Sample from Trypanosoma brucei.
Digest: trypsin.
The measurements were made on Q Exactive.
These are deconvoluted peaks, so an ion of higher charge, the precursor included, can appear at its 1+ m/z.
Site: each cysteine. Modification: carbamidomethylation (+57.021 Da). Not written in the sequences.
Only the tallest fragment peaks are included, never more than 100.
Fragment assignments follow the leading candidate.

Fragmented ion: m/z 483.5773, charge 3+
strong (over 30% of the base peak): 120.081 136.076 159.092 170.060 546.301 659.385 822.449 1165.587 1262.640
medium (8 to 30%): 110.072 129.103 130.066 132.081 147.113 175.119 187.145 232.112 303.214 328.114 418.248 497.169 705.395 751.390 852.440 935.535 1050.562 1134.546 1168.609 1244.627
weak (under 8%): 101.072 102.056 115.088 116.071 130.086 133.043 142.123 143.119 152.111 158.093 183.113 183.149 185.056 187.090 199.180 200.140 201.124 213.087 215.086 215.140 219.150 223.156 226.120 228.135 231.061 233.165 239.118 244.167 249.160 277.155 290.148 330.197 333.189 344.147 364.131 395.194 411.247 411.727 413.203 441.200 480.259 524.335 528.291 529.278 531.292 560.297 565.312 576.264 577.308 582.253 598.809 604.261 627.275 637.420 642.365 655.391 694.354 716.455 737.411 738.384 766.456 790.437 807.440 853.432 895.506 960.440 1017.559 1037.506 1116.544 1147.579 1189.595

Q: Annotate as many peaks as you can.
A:
y(1)	147.113
y(2)	303.214
y(2)++	152.111
y(4)	546.301
y(5)	659.385
y(5)++	330.197
y(6)	822.449
y(6)++	411.727
y(7)	935.535
y(8)	1050.562
y(9)	1165.587
y(10)	1262.640
b(5)	627.275
y(1)-H2O	129.103
y(1)-NH3	130.086
y(4)-H2O	528.291
y(4)-NH3	529.278
y(5)-NH3	642.365
y(9)-H2O	1147.579
y(10)-H2O	1244.627
b(4)-NH3	497.169
PN[Deamidated] internal	213.087
N[Deamidated]D internal	231.061
LY-CO internal	249.160
LY internal	277.155
PN[Deamidated]D internal	328.114
N[Deamidated]DL internal	344.147
PN[Deamidated]DL internal	441.200
PN[Deamidated]DLY internal	604.261
imm. Q	101.072
imm. Y	136.076
imm. W	159.092

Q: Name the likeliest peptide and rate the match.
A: WPN[Deamidated]DLYLQDRK, firm, 99%

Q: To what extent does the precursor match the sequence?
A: From the calculated m/z, 483.5771, an error of +0.3 ppm follows.

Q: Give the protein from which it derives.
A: Bifunctional ligase/repressor BirA (birA, P06709, Escherichia coli), residues 173 to 183.